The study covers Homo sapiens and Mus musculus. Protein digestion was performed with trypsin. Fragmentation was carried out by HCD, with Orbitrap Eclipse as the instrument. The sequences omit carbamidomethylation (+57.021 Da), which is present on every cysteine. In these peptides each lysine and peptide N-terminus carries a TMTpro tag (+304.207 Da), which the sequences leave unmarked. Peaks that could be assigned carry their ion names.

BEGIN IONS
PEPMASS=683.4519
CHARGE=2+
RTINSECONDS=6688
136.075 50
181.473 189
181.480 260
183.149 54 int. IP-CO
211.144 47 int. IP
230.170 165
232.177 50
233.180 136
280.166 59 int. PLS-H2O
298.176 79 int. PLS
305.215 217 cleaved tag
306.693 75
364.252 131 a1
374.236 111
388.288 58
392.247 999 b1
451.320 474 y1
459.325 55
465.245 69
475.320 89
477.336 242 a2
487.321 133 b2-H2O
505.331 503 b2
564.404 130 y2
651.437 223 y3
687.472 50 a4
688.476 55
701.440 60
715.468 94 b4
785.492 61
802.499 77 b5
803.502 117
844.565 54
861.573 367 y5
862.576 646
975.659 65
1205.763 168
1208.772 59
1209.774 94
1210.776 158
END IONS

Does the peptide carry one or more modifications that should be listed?
No, there is none to report.

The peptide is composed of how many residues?
7 residues in total.

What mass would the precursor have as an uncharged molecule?
The value is 1364.889 Da, the product of (m/z − 1.00728) and 2.

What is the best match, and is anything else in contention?
1) SIPLSIK [95%]